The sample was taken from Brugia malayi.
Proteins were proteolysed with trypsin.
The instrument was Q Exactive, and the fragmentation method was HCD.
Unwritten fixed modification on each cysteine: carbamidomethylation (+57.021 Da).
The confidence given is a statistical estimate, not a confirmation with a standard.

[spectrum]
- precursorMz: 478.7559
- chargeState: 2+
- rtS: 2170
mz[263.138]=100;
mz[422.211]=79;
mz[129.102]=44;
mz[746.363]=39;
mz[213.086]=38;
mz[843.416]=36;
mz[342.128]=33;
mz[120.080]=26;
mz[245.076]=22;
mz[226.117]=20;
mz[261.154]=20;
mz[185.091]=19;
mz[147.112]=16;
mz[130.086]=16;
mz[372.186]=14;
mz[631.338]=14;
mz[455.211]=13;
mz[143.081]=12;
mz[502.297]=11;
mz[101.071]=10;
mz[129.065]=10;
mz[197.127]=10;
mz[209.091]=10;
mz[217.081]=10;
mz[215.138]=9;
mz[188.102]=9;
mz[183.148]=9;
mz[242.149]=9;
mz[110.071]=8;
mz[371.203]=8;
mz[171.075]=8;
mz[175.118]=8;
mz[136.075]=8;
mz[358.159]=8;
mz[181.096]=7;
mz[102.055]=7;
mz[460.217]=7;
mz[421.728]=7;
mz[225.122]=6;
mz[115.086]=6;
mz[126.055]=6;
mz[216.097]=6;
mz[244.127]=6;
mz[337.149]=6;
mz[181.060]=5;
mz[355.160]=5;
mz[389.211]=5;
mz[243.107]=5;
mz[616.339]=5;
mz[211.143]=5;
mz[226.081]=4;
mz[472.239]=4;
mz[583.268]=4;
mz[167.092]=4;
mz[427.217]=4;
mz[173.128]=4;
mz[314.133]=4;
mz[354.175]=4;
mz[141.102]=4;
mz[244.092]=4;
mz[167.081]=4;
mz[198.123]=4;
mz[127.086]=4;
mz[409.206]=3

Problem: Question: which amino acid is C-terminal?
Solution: K (lysine).

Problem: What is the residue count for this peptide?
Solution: 8 residues.

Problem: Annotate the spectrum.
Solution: 147.11 = y1, 261.15 = y2, 389.21 = y3, 502.30 = y4, 631.34 = y5, 746.36 = y6, 843.42 = y7, 422.21 = y7++, 211.14 = b2, 455.21 = b4, 129.10 = y1-H2O, 130.09 = y1-NH3, 244.13 = y2-NH3, 371.20 = y3-H2O, 372.19 = y3-NH3, 183.15 = a2, 427.22 = a4, 342.13 = int. PDE, 358.16 = int. DEL, 583.27 = int. PDELQ, 101.07 = immonium Q, 102.06 = immonium E

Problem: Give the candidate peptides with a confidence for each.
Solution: IPDELQNK (prob. 0.99)

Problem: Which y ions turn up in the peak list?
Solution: y1, y2, y3, y4, y5, y6 and y7.

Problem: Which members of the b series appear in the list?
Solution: b2 and b4.

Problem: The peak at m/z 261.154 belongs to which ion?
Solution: m/z 261.154, ion y2, the last 2 residues (NK), charge 1+.

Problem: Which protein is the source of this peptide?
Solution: Bm9715, isoform a (Bm9715, A0A0J9XSZ6), residues 224 to 231.